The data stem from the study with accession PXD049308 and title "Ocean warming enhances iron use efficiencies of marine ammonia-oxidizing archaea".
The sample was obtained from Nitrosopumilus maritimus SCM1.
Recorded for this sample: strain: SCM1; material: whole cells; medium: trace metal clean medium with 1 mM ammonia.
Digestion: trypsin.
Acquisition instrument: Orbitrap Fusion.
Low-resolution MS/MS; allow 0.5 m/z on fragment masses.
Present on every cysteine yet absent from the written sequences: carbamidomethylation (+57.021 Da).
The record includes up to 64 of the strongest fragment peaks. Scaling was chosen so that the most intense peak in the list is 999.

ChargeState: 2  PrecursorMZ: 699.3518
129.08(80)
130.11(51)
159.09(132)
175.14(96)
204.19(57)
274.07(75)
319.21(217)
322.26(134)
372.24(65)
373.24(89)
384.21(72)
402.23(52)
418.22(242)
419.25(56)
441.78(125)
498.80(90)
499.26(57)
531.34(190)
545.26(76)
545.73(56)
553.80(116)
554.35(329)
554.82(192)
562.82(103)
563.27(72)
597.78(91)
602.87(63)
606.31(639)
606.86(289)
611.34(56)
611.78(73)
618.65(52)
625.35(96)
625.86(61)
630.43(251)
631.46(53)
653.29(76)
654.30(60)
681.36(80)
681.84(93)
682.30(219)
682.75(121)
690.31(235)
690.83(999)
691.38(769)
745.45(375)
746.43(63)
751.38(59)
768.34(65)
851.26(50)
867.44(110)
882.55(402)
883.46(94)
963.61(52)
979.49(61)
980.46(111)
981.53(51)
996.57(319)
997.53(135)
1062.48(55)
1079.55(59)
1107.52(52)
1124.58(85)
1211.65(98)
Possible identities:
1. WSQNHDVIVGSR: confident
Calculated monoisotopic mass: 1396.6848 Da
Precursor error: +3.1 ppm
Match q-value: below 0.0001
Protein match: NADP oxidoreductase coenzyme F420-dependent (Nmar_0180, A9A1V5)
Location: 20-31
Measured neutral mass: 1396.689 Da
Peak labels: y(1) at 175.14, y(3) at 319.21, y(4) at 418.22, y(5) at 531.34, y(6) at 630.43, y(7) at 745.45, y(7)²⁺ at 373.24, y(8) at 882.55, y(8)²⁺ at 441.78, y(9) at 996.57, y(9)²⁺ at 498.80, y(10) at 1124.58, y(10)²⁺ at 562.82, y(11) at 1211.65, y(11)²⁺ at 606.31, b(2) at 274.07, b(3) at 402.23, b(5) at 653.29, b(6) at 768.34, b(7) at 867.44, b(8) at 980.46, b(9) at 1079.55, y(9)-NH3 at 979.49, y(10)-NH3 at 1107.52, y(10)-H2O²⁺ at 553.80, b(3)-H2O at 384.21, b(4)-NH3 at 499.26, b(6)-NH3 at 751.38, b(8)-NH3 at 963.61, b(9)-NH3 at 1062.48, a(5) at 625.35, parent-H2O²⁺ at 690.83, y(4) isotope at 419.25, y(6) isotope at 631.46, y(7) isotope at 746.43, y(8) isotope at 883.46, b(8) isotope at 981.53, y(9) isotope at 997.53